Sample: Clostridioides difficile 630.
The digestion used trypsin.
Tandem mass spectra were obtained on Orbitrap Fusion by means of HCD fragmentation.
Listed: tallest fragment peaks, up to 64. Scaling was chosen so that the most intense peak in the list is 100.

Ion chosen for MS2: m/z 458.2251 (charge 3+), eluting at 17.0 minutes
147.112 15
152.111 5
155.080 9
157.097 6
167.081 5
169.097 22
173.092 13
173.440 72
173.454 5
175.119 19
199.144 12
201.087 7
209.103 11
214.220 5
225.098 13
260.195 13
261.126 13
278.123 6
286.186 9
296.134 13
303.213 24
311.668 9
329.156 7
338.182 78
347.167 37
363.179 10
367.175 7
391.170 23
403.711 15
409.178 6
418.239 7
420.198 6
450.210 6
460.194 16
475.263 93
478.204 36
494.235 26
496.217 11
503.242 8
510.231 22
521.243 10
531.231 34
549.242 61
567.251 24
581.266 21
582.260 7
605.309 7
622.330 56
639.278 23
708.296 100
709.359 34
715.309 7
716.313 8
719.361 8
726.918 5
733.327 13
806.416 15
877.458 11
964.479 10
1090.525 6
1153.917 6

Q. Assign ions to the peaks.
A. {"147.11": "y1", "303.21": "y2", "152.11": "y2(2+)", "418.24": "y3", "475.26": "y4", "622.33": "y5", "311.67": "y5(2+)", "709.36": "y6", "806.42": "y7", "403.71": "y7(2+)", "877.46": "y8", "964.48": "y9", "201.09": "b2", "409.18": "b4", "496.22": "b5", "567.25": "b6", "286.19": "y2-NH3", "605.31": "y5-NH3", "391.17": "b4-H2O", "478.20": "b5-H2O", "549.24": "b6-H2O", "733.33": "b8-H2O", "173.09": "a2", "169.10": "internal AP", "209.10": "internal AH", "225.10": "internal HS", "278.12": "internal AHS-H2O", "296.13": "internal AHS", "329.16": "internal GDR", "367.18": "internal AAHS"}

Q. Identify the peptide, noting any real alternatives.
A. EAAHSAPSFGDRK
Certainty: 0.99

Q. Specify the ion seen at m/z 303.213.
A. The peak at m/z 303.213 comes from y2, that is, the last 2 residues (RK), charge 1+.

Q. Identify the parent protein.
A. Delta-aminolevulinic acid dehydratase (hemB, Q180R7), residues 204 to 216.